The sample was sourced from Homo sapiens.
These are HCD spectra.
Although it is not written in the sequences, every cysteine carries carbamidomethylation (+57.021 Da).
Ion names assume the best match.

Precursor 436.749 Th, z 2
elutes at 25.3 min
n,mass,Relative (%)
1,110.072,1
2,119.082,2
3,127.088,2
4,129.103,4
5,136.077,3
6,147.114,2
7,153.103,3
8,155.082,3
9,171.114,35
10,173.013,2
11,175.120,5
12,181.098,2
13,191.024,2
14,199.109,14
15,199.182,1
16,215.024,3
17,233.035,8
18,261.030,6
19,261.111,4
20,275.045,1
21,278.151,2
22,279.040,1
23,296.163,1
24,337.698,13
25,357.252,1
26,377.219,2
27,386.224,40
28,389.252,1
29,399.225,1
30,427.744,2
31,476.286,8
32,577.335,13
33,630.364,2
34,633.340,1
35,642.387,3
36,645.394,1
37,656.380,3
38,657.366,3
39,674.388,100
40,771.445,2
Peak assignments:
175.120 → y1
389.252 → y3
476.286 → y4
577.335 → y5
674.388 → y6
337.698 → y6(2+)
771.445 → y7
386.224 → y7(2+)
199.109 → b2
296.163 → b3
656.380 → y6-18
657.366 → y6-17
377.219 → y7-18(2+)
181.098 → b2-18
278.151 → b3-18
171.114 → a2
427.744 → precursor-18(2+)
399.225 → internal-PTSL
Match: TPPTSLTR, probability 0.99
Modifications: none
Bonds covered: 6 of 7
Protein match: Coiled-coil domain-containing protein 6 (CCDC6, Q16204)
Position in protein: 380-387
Organism: Homo sapiens
Measured neutral mass: 871.483 Da